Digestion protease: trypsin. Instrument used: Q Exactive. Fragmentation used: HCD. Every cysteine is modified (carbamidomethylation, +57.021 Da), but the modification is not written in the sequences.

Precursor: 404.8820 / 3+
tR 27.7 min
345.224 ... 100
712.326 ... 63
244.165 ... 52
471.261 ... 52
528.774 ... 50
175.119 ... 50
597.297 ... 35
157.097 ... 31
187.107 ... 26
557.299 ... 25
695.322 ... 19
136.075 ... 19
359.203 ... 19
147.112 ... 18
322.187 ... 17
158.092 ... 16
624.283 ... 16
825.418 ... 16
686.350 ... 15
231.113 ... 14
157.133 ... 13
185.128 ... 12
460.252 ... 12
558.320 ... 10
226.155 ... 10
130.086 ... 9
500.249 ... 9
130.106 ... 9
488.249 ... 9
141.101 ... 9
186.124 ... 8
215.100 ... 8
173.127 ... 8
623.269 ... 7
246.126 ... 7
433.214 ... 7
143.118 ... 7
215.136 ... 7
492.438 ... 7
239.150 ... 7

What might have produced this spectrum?
GVDVREPDIGR, very high

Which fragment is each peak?
345.224 is y3+, 471.261 is y8++, 528.774 is y9++, 175.119 is y1+, 157.097 is b2+, 187.107 is VD-CO internal, 557.299 is y5+, 158.092 is y1-NH3+, 825.418 is y7-NH3+, 686.350 is y6+, 460.252 is y4+, 500.249 is DVRE internal, 215.100 is VD internal

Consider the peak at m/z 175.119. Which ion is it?
The ion y1+ gives the peak at m/z 175.119; it corresponds to the last residue (R), charge 1+.

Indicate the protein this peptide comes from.
C-type mannose receptor 2 (Mrc2, Q64449), residues 812 to 822.

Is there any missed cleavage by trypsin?
1, namely after R5.

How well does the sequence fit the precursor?
The error is -1.4 ppm relative to the theoretical m/z of 404.8826.